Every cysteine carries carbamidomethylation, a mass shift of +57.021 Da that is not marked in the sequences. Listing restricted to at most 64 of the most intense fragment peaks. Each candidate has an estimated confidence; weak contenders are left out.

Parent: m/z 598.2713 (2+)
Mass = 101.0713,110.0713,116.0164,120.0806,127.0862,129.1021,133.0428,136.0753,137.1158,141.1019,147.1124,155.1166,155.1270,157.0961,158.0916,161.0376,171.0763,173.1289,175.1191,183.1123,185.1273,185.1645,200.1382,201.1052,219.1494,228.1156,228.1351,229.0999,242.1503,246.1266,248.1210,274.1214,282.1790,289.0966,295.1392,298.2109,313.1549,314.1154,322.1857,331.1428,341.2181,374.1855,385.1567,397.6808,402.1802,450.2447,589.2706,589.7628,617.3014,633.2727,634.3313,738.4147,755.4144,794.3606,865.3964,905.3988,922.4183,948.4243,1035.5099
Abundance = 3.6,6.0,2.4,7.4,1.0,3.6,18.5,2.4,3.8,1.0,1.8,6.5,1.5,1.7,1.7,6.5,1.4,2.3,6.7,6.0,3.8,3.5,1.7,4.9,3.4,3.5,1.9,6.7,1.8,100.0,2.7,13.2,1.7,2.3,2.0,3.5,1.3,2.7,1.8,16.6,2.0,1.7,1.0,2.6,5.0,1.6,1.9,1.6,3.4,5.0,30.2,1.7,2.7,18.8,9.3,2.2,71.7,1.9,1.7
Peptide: CIGACPSQFR
Posterior probability: 99%
Modified residues: only the fixed ones
Calculated monoisotopic mass: 1194.5274 Da
Share of listed intensity explained: 75%
Organism: Homo sapiens
Measured neutral mass: 1194.528 Da
Stretches of unproven order: P6-S7
Assignments: 101.0713 imm. Q, 120.0806 imm. F, 133.0428 a1, 158.0916 y1-NH3, 175.1191 y1, 242.1503 int. IGA, 246.1266 a2, 274.1214 b2, 289.0966 int. GAC, 322.1857 y2, 331.1428 b3, 374.1855 a4, 397.6808 y6++, 402.1802 b4, 450.2447 y3, 589.2706 precursor-H2O++, 617.3014 y5-NH3, 634.3313 y5, 794.3606 y6, 865.3964 y7, 905.3988 y8-NH3, 922.4183 y8, 1035.5099 y9

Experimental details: The material is from Homo sapiens. Sample conditions: material: prostate tissue (FFPE radical prostatectomy); extract: whole cell protein extract, SAX fractionated; method: Super-SILAC spike-in reference, Q Exactive. These are HCD spectra.